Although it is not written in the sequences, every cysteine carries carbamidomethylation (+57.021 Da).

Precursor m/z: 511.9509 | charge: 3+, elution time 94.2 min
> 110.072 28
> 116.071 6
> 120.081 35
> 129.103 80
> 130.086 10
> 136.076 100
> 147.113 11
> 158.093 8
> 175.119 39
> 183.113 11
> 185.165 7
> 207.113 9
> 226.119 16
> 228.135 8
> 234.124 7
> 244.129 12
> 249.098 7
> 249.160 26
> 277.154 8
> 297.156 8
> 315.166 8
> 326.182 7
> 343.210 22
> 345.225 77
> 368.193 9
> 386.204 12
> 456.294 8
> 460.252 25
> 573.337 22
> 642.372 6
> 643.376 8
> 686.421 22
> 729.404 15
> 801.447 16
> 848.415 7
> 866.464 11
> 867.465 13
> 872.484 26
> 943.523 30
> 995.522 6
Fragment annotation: {"175.119": "y1 +R", "345.225": "y3 +GL", "460.252": "y4 +D", "573.337": "y5 +I", "686.421": "y6 +I", "801.447": "y7 +D", "872.484": "y8 +A", "943.523": "y9 +A", "277.154": "b2 +IY", "848.415": "b8", "158.093": "y1-NH3", "249.160": "a2", "244.129": "int. DK", "315.166": "int. ADK", "386.204": "int. ADKA", "136.076": "imm Y"}
Best match: IYADKAADIIDGLR
ID confidence: confident
Monoisotopic mass: 1532.8199 Da | Precursor error: +7.2 ppm | Share of listed intensity explained: 56% | Backbone bonds with an ion: 9 of 13 | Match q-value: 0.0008 | From protein: Paired amphipathic helix protein Sin3a (Sin3a, Q60520)

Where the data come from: The sample was sourced from Mus musculus. Recorded for this sample: strain: C57BL/6J; material: isolated lung alveolar type 2 cells; genotype: wild type (WT/CreERT). The protease used was trypsin. The mass spectrometer used was Q Exactive HF, with HCD as the fragmentation method.